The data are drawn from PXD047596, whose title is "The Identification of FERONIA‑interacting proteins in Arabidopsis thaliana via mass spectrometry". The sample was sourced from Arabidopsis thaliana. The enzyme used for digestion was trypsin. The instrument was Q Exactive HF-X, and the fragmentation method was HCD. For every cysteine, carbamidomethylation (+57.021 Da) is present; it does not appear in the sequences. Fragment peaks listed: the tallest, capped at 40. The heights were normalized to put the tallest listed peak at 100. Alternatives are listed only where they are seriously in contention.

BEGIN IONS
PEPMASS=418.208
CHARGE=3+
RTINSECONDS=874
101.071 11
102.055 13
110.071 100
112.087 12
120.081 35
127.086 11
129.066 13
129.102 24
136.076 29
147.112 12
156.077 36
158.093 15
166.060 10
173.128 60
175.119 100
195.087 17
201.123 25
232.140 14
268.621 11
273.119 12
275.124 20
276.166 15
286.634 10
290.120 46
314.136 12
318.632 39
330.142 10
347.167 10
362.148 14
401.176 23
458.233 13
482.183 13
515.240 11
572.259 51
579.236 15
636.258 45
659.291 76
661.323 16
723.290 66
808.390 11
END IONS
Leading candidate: IHGHFGAQETR
Estimated confidence: 75%
Close rivals: another sequence or form (25%)
What each peak is: 175.12: y1; 110.07: H immonium; 120.08: F immonium; 661.32: y6; 158.09: y1-NH3; 276.17: y2; 102.06: E immonium; 112.09: R-NH3 immonium; 101.07: Q immonium; 808.39: y7